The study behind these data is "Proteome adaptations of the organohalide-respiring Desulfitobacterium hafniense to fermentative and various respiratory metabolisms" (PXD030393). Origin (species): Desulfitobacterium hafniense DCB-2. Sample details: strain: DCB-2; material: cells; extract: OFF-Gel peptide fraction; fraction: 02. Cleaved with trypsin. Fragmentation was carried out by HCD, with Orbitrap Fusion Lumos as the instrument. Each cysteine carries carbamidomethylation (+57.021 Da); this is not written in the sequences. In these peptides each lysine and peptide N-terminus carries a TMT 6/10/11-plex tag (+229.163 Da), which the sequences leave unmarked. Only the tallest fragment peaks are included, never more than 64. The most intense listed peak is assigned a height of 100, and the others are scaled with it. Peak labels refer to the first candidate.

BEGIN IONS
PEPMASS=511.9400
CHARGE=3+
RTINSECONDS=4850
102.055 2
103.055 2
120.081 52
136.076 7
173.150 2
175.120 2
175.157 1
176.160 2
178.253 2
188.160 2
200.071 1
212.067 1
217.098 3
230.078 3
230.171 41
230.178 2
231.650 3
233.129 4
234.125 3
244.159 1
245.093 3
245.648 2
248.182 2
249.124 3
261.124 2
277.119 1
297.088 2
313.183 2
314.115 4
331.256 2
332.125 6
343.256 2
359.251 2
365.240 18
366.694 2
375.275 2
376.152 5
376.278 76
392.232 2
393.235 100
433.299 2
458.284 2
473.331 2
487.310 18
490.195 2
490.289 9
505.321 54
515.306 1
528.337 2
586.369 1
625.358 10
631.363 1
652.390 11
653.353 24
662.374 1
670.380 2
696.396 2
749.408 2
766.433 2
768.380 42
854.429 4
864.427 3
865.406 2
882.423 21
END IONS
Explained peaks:
m/z 102.055: Imm-E
m/z 120.081: Imm-F
m/z 136.076: Imm-Y
m/z 230.078: int. DN
m/z 230.171: whole tag
m/z 233.129: int. PY-CO
m/z 244.159: y2-H2O^2
m/z 249.124: int. FE-CO
m/z 261.124: int. PY
m/z 277.119: int. FE
m/z 359.251: y1-NH3
m/z 365.240: a1
m/z 376.152: int. PYD
m/z 376.278: y1
m/z 393.235: b1
m/z 487.310: y2-H2O
m/z 490.195: int. PYDN
m/z 490.289: b2
m/z 505.321: y2
m/z 625.358: a3
m/z 652.390: y3
m/z 653.353: b3
m/z 749.408: y4-NH3
m/z 766.433: y4
m/z 768.380: b4
m/z 854.429: a5
m/z 864.427: y5-NH3
m/z 882.423: b5
Potential peptides:
- YPYDNFEK (confident)
Monoisotopic mass: 1532.7917 Da | Share of listed intensity explained: 88% | Bond coverage: 7 of 7 | Observed mass: 1532.798 Da | Residues the ladder does not order: none